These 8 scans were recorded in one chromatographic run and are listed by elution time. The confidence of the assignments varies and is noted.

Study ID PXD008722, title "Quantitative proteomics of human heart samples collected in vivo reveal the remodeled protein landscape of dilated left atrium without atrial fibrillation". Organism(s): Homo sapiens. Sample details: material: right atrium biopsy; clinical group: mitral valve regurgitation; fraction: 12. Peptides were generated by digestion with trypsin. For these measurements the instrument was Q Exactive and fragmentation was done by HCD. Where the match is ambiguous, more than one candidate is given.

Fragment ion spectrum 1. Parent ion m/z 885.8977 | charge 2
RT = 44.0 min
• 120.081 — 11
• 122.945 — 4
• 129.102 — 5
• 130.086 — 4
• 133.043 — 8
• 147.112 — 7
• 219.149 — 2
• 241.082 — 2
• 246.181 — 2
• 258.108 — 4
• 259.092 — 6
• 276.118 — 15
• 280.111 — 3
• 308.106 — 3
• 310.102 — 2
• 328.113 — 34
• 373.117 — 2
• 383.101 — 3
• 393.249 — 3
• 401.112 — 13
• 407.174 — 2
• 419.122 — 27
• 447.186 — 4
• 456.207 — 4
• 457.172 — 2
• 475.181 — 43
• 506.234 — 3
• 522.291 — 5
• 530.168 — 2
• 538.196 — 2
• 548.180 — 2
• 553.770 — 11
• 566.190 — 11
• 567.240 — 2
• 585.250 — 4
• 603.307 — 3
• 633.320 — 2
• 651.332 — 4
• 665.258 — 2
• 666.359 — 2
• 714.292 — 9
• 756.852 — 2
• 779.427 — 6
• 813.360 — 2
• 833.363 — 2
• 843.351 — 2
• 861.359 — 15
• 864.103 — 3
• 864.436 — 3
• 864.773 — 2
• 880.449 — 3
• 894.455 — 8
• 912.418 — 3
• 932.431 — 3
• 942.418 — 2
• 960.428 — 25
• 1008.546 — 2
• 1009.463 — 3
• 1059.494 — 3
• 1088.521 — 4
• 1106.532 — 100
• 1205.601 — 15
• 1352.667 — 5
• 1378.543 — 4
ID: T[Formyl]EC[Carbamidomethyl]FVPDDKEEFVK [weak]; [Formyl]-TEC[Carbamidomethyl]FVPDDKEEFVK [weak]
The peaks do not settle the modification site.
Source protein: Myosin-6 (MYH6, P13533)
Fragment annotation (best match): 120.081 is imm(F), 129.102 is y1-18, 130.086 is y1-17, 133.043 is imm(C(cam)), 147.112 is y1, 241.082 is b2-18, 246.181 is y2, 259.092 is b2, 280.111 is internal-C[Carbamidomethyl]F-28, 308.106 is internal-C[Carbamidomethyl]F, 328.113 is internal-PDD, 393.249 is y3, 401.112 is b3-18, 407.174 is internal-C[Carbamidomethyl]FV, 419.122 is b3, 456.207 is internal-PDDK, 522.291 is y4, 538.196 is a4, 548.180 is b4-18, 553.770 is y9^2+, 566.190 is b4, 585.250 is internal-PDDKE, 603.307 is y10^2+, 633.320 is y5-18, 651.332 is y5, 665.258 is b5, 714.292 is internal-PDDKEE, 756.852 is y12^2+, 779.427 is y6, 894.455 is y7, 1088.521 is y9-18, 1106.532 is y9, 1205.601 is y10, 1352.667 is y11, 1378.543 is b11

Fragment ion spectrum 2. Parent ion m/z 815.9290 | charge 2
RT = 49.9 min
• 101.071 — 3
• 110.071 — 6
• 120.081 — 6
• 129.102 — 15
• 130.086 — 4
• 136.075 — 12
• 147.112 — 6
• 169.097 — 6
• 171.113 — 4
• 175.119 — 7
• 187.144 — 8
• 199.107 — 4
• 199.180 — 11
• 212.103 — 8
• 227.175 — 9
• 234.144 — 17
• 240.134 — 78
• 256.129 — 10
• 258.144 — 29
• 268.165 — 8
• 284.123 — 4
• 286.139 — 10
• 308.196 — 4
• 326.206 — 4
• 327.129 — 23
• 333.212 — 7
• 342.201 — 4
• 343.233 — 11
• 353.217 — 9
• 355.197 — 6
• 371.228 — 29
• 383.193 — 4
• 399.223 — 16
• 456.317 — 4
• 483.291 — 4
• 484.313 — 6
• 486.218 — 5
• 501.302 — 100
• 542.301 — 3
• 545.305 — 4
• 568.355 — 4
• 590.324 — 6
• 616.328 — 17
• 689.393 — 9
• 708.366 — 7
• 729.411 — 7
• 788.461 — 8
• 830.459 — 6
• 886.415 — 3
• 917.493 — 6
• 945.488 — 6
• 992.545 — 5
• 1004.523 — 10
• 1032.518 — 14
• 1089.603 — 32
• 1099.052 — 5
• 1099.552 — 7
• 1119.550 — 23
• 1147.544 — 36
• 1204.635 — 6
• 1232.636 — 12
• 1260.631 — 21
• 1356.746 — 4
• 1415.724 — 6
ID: GSLLIDS[Formyl]STIDPAVSK [weak]; GSLLIDSS[Formyl]TIDPAVSK [weak]
The peaks do not settle the modification site.
Source protein: 3-hydroxyisobutyrate dehydrogenase, mitochondrial (HIBADH, P31937)
Fragment annotation (best match): 129.102 is y1-18, 130.086 is y1-17, 147.112 is y1, 169.097 is internal-PA, 171.113 is internal-AV, 199.180 is internal-LL-28, 227.175 is internal-LL, 234.144 is y2, 240.134 is b3-18, 258.144 is b3, 268.165 is internal-PAV, 284.123 is internal-DPA, 333.212 is y3, 342.201 is internal-LID, 343.233 is a4, 353.217 is b4-18, 355.197 is internal-PAVS, 371.228 is b4, 383.193 is internal-DPAV, 456.317 is a5, 483.291 is y5-18, 484.313 is b5, 501.302 is y5, 616.328 is y6, 729.411 is y7, 830.459 is y8, 917.493 is y9, 1032.518 is y10, 1147.544 is y11, 1260.631 is y12

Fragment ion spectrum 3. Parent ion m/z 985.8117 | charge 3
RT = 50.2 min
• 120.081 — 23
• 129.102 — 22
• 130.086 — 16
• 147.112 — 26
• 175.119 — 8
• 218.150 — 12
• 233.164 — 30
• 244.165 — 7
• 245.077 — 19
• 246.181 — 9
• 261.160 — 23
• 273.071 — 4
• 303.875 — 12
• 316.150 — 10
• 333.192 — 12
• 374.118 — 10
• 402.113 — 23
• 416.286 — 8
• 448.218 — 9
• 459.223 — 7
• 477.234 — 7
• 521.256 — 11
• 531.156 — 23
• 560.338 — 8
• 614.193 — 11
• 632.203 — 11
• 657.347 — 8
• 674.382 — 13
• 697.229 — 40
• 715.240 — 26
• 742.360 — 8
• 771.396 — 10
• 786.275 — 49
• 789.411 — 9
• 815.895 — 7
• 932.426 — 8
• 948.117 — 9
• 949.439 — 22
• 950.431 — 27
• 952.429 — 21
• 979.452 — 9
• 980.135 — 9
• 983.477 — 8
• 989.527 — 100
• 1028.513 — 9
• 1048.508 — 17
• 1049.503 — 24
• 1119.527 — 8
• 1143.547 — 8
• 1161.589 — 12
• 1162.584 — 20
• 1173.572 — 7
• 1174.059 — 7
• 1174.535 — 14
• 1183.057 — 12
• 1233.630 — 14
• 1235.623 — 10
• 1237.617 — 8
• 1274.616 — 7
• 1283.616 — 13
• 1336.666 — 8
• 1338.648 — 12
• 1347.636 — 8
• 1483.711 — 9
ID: LFESIQEGKYEFPDKDWAHISSEAK picked at isotope +1 [strong]
Explained intensity: 28% | Source protein: MAP kinase-interacting serine/threonine-protein kinase 1 (MKNK1, Q9BUB5)
Fragment annotation: 120.081 is imm(F), 129.102 is y1-18, 130.086 is y1-17, 147.112 is y1, 218.150 is y2, 233.164 is a2, 261.160 is b2, 459.223 is b4-18, 477.234 is b4, 521.256 is y5, 742.360 is y13^2+, 771.396 is y7, 815.895 is y14^2+, 1028.513 is y9, 1143.547 is y10, 1174.059 is y20-18^2+, 1174.535 is y20-17^2+, 1183.057 is y20^2+, 1347.636 is y23^2+, 1483.711 is y13

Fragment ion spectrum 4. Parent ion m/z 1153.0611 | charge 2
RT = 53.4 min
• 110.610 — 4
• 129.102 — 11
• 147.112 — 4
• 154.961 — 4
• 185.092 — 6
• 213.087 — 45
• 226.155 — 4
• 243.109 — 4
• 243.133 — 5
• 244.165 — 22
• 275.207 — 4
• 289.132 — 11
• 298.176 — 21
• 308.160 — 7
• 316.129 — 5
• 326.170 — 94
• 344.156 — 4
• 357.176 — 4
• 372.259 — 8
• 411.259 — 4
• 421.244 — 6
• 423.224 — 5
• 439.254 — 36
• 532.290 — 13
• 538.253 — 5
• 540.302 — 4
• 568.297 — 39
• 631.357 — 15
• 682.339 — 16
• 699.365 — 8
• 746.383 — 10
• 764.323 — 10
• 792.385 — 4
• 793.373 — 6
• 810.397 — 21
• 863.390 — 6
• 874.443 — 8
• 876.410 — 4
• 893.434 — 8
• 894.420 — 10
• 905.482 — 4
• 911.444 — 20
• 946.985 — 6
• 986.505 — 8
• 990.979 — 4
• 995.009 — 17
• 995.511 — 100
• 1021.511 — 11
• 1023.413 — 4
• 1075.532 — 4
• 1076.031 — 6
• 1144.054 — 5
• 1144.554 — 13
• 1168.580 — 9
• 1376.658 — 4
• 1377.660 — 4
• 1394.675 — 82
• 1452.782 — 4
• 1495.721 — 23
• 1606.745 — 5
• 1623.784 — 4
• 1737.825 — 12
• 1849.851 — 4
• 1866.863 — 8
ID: not identified

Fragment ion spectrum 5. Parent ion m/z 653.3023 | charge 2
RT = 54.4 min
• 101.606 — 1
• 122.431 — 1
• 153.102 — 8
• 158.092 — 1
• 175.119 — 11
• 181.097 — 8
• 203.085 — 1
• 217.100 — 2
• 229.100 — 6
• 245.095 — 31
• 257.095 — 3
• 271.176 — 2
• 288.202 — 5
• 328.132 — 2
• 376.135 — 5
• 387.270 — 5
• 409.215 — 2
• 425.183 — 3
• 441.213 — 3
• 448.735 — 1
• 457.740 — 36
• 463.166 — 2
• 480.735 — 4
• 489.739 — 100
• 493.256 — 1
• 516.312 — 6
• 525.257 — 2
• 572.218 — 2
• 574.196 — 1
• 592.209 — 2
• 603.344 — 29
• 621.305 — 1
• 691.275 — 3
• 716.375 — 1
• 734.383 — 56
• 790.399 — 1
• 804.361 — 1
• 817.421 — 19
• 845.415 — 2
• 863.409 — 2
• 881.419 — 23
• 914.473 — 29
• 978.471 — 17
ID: C[Pyro-carbamidomethyl]LAPM[Oxidation]MSEVIR [moderate]
Fragment annotation: 158.092 is y1-17, 175.119 is y1, 217.100 is internal-PM[Oxidation]-28, 229.100 is a2, 245.095 is internal-PM[Oxidation], 257.095 is b2, 271.176 is y2-17, 288.202 is y2, 328.132 is b3, 376.135 is internal-PM[Oxidation]M, 387.270 is y3, 409.215 is y7-64^2+, 425.183 is b4, 441.213 is y7^2+, 457.740 is y8-64^2+, 463.166 is internal-PM[Oxidation]MS, 480.735 is y8-18^2+, 489.739 is y8^2+, 493.256 is y9-64^2+, 516.312 is y4, 525.257 is y9^2+, 572.218 is b5, 592.209 is internal-PM[Oxidation]MSE, 603.344 is y5, 621.305 is precursor-64^2+, 691.275 is internal-PM[Oxidation]MSEV, 716.375 is y6-18, 734.383 is y6, 817.421 is y7-64, 863.409 is y7-18, 881.419 is y7, 914.473 is y8-64, 978.471 is y8

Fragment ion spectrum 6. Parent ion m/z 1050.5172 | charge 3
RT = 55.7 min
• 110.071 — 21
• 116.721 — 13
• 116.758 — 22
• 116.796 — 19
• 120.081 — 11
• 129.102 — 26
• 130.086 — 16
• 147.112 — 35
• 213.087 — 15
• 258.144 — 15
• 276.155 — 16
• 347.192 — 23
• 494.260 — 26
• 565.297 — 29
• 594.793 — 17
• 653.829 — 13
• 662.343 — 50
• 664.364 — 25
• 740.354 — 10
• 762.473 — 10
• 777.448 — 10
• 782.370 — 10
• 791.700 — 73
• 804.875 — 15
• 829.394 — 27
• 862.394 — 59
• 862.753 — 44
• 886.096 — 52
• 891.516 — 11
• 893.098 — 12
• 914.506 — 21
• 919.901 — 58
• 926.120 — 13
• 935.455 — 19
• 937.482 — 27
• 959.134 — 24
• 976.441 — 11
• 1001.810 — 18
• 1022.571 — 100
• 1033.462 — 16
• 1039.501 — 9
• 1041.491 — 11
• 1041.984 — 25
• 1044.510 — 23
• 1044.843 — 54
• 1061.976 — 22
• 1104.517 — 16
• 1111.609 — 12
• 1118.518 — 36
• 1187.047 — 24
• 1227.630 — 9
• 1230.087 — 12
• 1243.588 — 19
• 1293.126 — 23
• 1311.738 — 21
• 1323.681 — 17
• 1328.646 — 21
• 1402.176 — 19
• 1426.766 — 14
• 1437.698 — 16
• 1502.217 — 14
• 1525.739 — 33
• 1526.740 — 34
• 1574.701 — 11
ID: RLRPEEMFETW[Trp->Kynurenin]EDDLNGIHIVAFAEK [strong]
Explained intensity: 50% | Source protein: Calsequestrin-2 (CASQ2, O14958)
Fragment annotation: 110.071 is imm(H), 120.081 is imm(F), 129.102 is y1-18, 130.086 is y1-17, 147.112 is y1, 258.144 is y2-18, 276.155 is y2, 347.192 is y3, 494.260 is y4, 565.297 is y5, 594.793 is b9^2+, 664.364 is y6, 740.354 is b11^2+, 777.448 is y7, 804.875 is b12^2+, 862.394 is b13^2+, 914.506 is y8, 919.901 is b14^2+, 976.441 is b15^2+, 1033.462 is b16^2+, 1044.510 is precursor-18^3+, 1044.843 is precursor-17^3+, 1061.976 is b17^2+, 1118.518 is b18^2+, 1187.047 is b19^2+, 1243.588 is b20^2+, 1293.126 is b21^2+, 1311.738 is y12, 1328.646 is b22^2+, 1402.176 is b23^2+, 1426.766 is y13, 1437.698 is b24^2+, 1502.217 is b25^2+

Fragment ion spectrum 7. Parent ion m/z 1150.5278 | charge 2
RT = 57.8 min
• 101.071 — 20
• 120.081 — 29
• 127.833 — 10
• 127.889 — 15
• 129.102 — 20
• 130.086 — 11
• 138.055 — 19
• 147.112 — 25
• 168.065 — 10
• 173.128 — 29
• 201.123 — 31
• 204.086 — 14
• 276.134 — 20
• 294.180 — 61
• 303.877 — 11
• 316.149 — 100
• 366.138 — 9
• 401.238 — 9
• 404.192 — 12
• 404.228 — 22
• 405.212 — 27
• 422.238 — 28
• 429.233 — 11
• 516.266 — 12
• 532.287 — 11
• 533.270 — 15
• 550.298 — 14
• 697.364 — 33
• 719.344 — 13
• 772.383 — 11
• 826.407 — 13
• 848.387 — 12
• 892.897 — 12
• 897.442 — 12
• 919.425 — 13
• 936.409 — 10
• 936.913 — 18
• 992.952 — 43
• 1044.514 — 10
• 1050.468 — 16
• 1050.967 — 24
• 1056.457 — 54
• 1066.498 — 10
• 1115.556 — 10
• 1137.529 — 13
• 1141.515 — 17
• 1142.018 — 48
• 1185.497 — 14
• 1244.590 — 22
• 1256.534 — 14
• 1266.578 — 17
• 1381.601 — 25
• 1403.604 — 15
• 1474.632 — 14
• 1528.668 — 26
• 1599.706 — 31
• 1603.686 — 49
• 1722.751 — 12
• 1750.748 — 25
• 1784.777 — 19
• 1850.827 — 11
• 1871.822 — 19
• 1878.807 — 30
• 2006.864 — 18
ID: SLDLSGQAFDEAFAEFQQFK with a sodium ion in place of a proton (+21.982 Da); the site is not settled [strong]
Source protein: Myomesin-2 (MYOM2, P54296)
Fragment annotation: 101.071 is imm(Q), 120.081 is imm(F), 129.102 is y1-18, 130.086 is y1-17, 147.112 is y1, 173.128 is a2, 201.123 is b2, 276.134 is internal-FQ, 294.180 is y2, 316.149 is b3, 401.238 is a4, 404.192 is internal-FQQ, 404.228 is y3-18, 405.212 is y3-17, 422.238 is y3, 429.233 is b4, 516.266 is b5, 532.287 is y4-18, 533.270 is y4-17, 550.298 is y4, 697.364 is y5, 772.383 is b8, 826.407 is y6, 892.897 is y15^2+, 897.442 is y7, 936.409 is y16^2+, 936.913 is y16^2+ M+1, 992.952 is y17^2+, 1044.514 is y8, 1050.468 is y18^2+, 1050.967 is y18^2+ M+1, 1056.457 is b10, 1115.556 is y9, 1141.515 is precursor-18^2+, 1142.018 is precursor-17^2+, 1185.497 is b11, 1244.590 is y10, 1256.534 is b12, 1381.601 is y11, 1403.604 is b13, 1474.632 is b14, 1528.668 is y12, 1599.706 is y13, 1603.686 is b15, 1722.751 is a16, 1750.748 is b16, 1784.777 is y15, 1871.822 is y16, 1878.807 is b17, 2006.864 is b18

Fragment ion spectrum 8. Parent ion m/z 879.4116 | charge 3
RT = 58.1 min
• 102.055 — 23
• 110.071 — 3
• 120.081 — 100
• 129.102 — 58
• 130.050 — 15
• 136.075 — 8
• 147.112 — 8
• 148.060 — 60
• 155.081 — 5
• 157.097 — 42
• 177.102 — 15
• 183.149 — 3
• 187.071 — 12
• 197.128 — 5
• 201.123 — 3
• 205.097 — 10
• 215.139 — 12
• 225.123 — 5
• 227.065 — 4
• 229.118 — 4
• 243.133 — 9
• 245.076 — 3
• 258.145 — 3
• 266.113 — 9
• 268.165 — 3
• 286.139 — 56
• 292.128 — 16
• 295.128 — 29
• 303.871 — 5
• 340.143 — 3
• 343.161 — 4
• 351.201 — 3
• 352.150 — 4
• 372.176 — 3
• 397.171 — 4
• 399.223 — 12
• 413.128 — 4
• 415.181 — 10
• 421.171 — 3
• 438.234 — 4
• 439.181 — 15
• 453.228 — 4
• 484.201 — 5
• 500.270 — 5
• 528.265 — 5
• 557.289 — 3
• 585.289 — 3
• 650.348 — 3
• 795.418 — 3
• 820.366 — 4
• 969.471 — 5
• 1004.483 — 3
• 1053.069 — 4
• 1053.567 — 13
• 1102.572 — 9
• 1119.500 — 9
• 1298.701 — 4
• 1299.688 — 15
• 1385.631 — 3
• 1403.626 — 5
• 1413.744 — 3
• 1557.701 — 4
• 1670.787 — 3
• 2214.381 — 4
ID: GVEIEGPLSTETNW[Trp->Kynurenin]DIAHMISGFE [moderate]
Fragment annotation: 102.055 is imm(E), 110.071 is imm(H), 120.081 is imm(F), 129.102 is a2, 130.050 is y1-18, 148.060 is y1, 155.081 is internal-GP, 157.097 is b2, 177.102 is internal-GF-28, 187.071 is internal-EG, 201.123 is internal-LS, 205.097 is internal-GF, 215.139 is internal-EI-28, 225.123 is internal-EI-18, 229.118 is internal-VE, 243.133 is internal-EI, 258.145 is a3, 268.165 is internal-GPL, 286.139 is b3, 292.128 is internal-SGF, 295.128 is y2, 340.143 is internal-AHM, 352.150 is y3, 372.176 is internal-EIE, 399.223 is b4, 421.171 is y4-18, 439.181 is y4, 453.228 is internal-IAHM, 500.270 is a5, 528.265 is b5, 557.289 is a6, 585.289 is b6, 795.418 is b8, 820.366 is y7, 1004.483 is y9